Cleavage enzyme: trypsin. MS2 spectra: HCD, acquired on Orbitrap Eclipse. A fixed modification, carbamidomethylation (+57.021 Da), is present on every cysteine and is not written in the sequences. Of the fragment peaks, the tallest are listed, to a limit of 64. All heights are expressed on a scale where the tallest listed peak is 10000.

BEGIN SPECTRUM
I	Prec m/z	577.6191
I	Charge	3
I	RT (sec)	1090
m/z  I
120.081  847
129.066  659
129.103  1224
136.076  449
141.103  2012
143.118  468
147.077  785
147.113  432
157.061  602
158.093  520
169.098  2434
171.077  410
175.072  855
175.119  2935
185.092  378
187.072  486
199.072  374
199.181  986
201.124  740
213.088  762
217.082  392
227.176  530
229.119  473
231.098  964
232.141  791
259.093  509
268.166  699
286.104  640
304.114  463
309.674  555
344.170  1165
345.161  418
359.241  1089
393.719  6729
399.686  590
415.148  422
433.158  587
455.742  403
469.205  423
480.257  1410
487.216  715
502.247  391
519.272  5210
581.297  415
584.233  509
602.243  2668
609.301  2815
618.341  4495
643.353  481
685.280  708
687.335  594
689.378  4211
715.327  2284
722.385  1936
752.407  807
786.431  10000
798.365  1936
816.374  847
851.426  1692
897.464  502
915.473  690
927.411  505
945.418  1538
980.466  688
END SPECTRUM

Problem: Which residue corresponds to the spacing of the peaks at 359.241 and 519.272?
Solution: Observed 160.031, residue mass 160.031, matched to cysteine (C) with carbamidomethylation.

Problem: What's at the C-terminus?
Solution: The residue is arginine (R).

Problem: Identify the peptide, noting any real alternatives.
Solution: AGDKDDITEPAVCALR
Confidence: 99%

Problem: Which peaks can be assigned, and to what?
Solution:
- b2, 129.066
- internal PA-CO, 141.103
- y1-NH3, 158.093
- internal PA, 169.098
- y1, 175.119
- internal DI-CO, 201.124
- internal TE-H2O, 213.088
- internal DI, 229.119
- internal TE, 231.098
- internal PAV, 268.166
- y5^2+, 309.674
- internal CAL, 345.161
- y3, 359.241
- y7^2+, 393.719
- b8-H2O^2+, 399.686
- b5-H2O, 469.205
- b5, 487.216
- y4-NH3, 502.247
- y4, 519.272
- b6-H2O, 584.233
- b6, 602.243
- y5, 618.341
- a7, 687.335
- y6, 689.378
- b7, 715.327
- y7, 786.431
- b8-H2O, 798.365
- b8, 816.374
- y8-H2O, 897.464
- y8, 915.473
- b9-H2O, 927.411
- b9, 945.418